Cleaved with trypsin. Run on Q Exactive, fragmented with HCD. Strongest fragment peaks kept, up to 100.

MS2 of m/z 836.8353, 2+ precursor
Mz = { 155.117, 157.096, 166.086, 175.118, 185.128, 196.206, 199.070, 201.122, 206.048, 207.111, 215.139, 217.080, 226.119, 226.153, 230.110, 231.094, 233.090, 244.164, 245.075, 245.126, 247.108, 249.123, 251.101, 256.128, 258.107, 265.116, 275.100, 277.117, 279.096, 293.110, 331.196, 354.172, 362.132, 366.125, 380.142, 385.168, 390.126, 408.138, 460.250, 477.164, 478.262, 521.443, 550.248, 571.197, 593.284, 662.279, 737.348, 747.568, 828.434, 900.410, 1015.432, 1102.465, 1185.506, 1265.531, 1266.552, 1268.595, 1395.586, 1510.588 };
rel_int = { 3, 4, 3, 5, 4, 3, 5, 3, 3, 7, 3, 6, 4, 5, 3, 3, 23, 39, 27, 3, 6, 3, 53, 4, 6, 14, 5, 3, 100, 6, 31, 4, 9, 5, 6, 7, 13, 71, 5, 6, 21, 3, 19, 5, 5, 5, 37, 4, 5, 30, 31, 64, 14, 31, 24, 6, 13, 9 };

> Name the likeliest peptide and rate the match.
YDEYSDYGSDFSPK
Confidence: near certain

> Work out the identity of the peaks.
217.080 = internal DE-CO, 226.153 = y2-H2O, 244.164 = y2, 245.075 = internal DE, 251.101 = a2, 265.116 = internal EY-CO, 275.100 = internal EY-H2O, 279.096 = b2, 293.110 = internal EY, 331.196 = y3, 366.125 = internal YSD, 380.142 = a3, 390.126 = b3-H2O, 408.138 = b3, 460.250 = y4-H2O, 478.262 = y4, 571.197 = b4, 593.284 = y5, 737.348 = y7, 900.410 = y8, 1015.432 = y9, 1102.465 = y10, 1265.531 = y11

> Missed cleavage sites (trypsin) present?
None.

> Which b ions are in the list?
b2, b3 and b4.

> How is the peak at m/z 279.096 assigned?
The ion b2 gives the peak at m/z 279.096; it corresponds to the first 2 residues (YD), charge 1+.

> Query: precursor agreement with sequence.
The theoretical value, m/z 836.8361, yields a relative error of -1.0 ppm.